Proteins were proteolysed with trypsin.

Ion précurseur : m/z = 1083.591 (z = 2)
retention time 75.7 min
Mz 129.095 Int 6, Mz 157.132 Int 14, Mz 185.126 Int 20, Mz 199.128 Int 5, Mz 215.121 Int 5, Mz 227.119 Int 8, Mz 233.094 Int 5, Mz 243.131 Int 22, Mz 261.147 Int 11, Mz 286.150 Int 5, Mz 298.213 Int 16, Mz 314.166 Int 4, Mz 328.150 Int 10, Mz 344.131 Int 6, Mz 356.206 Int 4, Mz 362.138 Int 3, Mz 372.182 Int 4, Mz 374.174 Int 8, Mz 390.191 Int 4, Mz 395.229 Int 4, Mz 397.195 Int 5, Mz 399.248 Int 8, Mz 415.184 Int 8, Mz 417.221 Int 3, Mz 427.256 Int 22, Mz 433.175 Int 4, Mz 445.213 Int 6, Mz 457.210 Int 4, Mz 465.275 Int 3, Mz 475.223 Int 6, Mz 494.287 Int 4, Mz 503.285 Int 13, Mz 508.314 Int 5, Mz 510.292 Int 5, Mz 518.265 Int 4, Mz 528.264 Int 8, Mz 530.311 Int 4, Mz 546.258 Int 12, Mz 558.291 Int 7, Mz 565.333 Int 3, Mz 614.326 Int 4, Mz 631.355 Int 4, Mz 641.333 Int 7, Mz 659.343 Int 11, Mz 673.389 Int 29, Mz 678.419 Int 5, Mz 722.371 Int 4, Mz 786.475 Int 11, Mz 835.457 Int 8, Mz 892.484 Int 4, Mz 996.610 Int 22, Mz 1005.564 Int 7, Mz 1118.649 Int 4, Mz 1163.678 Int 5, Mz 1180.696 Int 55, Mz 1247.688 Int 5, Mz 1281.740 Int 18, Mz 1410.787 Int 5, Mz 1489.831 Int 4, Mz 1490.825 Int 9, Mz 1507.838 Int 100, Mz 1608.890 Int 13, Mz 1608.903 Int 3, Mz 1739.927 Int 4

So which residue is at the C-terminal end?
Lysine (K)

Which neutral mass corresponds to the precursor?
2165.167 Da, i.e. (m/z − 1.00728) × 2.

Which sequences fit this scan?
AILEMTPETPSPLIGILENK (confidence 99%)

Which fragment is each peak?
- 503.285: y4
- 673.389: y6
- 786.475: y7
- 996.610: y9
- 1180.696: y11
- 1281.740: y12
- 1410.787: y13
- 1507.838: y14
- 1608.890: y15
- 1739.927: y16
- 185.126: b2
- 298.213: b3
- 427.256: b4
- 558.291: b5
- 659.343: b6
- 1163.678: y11-17
- 1489.831: y14-18
- 1490.825: y14-17
- 641.333: b6-18
- 157.132: a2
- 233.094: MT internal
- 328.150: TPE internal
- 344.131: EMT-18 internal
- 362.138: EMT internal
- 374.174: LEM internal
- 395.229: PSPL internal
- 415.184: ETPS internal
- 475.223: LEMT internal
- 508.314: PSPLI internal
- 565.333: PSPLIG internal